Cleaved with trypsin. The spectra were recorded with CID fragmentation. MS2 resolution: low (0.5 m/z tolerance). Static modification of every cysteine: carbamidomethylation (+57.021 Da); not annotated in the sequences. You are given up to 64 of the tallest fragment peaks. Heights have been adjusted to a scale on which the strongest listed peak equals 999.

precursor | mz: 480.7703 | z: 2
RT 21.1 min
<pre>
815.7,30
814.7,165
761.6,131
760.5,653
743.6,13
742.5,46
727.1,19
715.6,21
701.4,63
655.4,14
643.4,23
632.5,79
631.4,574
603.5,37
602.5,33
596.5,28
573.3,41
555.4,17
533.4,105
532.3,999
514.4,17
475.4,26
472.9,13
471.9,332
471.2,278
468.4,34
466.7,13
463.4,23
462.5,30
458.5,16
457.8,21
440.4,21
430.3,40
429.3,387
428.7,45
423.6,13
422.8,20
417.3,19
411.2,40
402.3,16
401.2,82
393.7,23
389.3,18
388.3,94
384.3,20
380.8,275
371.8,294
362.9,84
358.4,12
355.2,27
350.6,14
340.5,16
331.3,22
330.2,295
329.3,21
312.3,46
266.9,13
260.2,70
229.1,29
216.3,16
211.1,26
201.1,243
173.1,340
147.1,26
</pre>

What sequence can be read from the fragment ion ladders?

A precursor at m/z 480.7703 with charge 2+ means a neutral mass of 959.526 Da.

Reading the y ions from the C-terminus, with water plus a proton (19.018) as the start:
y1 147.1: +128.1 = K/Q
y2 260.2: +113.1 = L/I
y3 388.3: +128.1 = K/Q
y4 475.4: +87.1 = S
y5 532.3: +56.9 = G
y6 631.4: +99.1 = V
y7 760.5: +129.1 = E
Beyond the last y ion, up to the whole peptide (MH+): 200.0 = a gap that fits A + E, or L/I + S, or T + V (order open)

Series: b; read from: N-terminus; start: a proton (1.007):
b2 201.1: +200.1 = a gap that fits A + E, or L/I + S, or T + V (order open)
b3 330.2: +129.1 = E
b4 429.3: +99.1 = V
b6 573.3: +144.0 = a gap that fits G + S (order open)
b7 701.4: +128.1 = K/Q
b8 814.7: +113.3 = L/I
Last b -> MH+ - H2O (whole peptide): 127.8 = K/Q

That gives {200.1}EVGS(K/Q)L(K/Q); these steps do not settle the rest. Each L may be isoleucine.

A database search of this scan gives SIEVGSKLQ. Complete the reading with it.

SI weighs 200.116, for the gap of 200.1.
Total: 959.529 Da calculated, 959.526 Da from the precursor.

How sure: 0.99
Peak identities:
  532.3 y5
  760.5 y7
  631.4 y6
  429.3 b4
  173.1 a2
  471.9 prec-H2O^2+
  330.2 b3
  371.8 y7-H2O^2+
  380.8 y7^2+
  201.1 b2
  814.7 b8
  761.6 y7 13C
  533.4 y5 13C
  388.3 y3
  401.2 a4
  632.5 y6 13C
  260.2 y2
  701.4 b7
  742.5 y7-H2O
  312.3 b3-H2O
  573.3 b6
  411.2 b4-H2O
  430.3 b4 13C
  468.4 b5-H2O
  815.7 b8 13C
  475.4 y4
  147.1 y1
  389.3 y3 13C
  743.6 y7-H2O 13C